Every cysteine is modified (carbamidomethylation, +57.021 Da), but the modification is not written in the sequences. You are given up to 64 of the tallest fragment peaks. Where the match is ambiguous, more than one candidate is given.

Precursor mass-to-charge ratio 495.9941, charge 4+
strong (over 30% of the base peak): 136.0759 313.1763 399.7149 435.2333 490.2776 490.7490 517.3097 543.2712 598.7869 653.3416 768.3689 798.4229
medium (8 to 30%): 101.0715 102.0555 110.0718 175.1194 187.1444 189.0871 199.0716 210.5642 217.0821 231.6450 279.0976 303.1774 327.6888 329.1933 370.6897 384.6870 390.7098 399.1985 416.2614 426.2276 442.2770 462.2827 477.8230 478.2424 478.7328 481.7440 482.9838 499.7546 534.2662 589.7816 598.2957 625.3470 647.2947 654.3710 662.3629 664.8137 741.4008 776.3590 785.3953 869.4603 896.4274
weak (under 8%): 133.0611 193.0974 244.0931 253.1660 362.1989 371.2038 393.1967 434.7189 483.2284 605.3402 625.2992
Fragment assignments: 101.0715 immonium Q, 102.0555 immonium E, 110.0718 immonium H, 136.0759 immonium Y, 175.1194 y(1), 189.0871 int. SE-CO, 199.0716 int. SE-H2O, 217.0821 int. SE, 244.0931 int. N[+0.9840]Q, 253.1660 b(2)-NH3, 279.0976 int. YN[+0.9840], 303.1774 y(2), 327.6888 y(5)²⁺, 362.1989 y(6)-H2O²⁺, 371.2038 y(6)²⁺, 384.6870 b(6)²⁺, 390.7098 y(7)-H2O²⁺, 399.7149 y(7)²⁺, 416.2614 y(3), 426.2276 y(8)-H2O²⁺, 435.2333 y(8)²⁺, 462.2827 a(4), 483.2284 b(8)-H2O²⁺, 490.2776 b(4), 490.7490 y(9)-H2O²⁺, 499.7546 y(9)²⁺, 517.3097 y(4), 534.2662 y(10)-H2O²⁺, 543.2712 y(10)²⁺, 598.2957 y(11)-H2O²⁺, 598.7869 y(11)-NH3²⁺, 625.3470 a(5), 653.3416 b(5), 654.3710 y(5), 664.8137 y(12)²⁺, 741.4008 y(6), 768.3689 b(6), 798.4229 y(7), 869.4603 y(8), 896.4274 b(7)
Candidate: LRGYYN[+0.9840]QSEAGSHTIQR, 0.99
Modifications: deamidation on N6
Monoisotopic mass: 1979.9450 Da
Precursor mass error: +1.2 ppm
Intensity explained: 77%
Bond coverage: 13 of 16
Measured neutral mass: 1979.947 Da
Further peaks fit a co-eluting peptide: GNGTGYLPGR, charge 2, m/z 496.25; its peaks: 329.1933 y(3), 442.2770 y(4), 605.3402 y(5), 662.3629 y(6)

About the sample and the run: Species sampled: Homo sapiens. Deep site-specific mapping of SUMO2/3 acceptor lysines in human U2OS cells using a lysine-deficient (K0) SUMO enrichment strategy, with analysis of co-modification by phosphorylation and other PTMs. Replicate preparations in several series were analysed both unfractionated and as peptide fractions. The sample: strain: U2OS; material: cells; method: Q Exactive HF; fraction: F3. For these spectra the fragmentation method was HCD.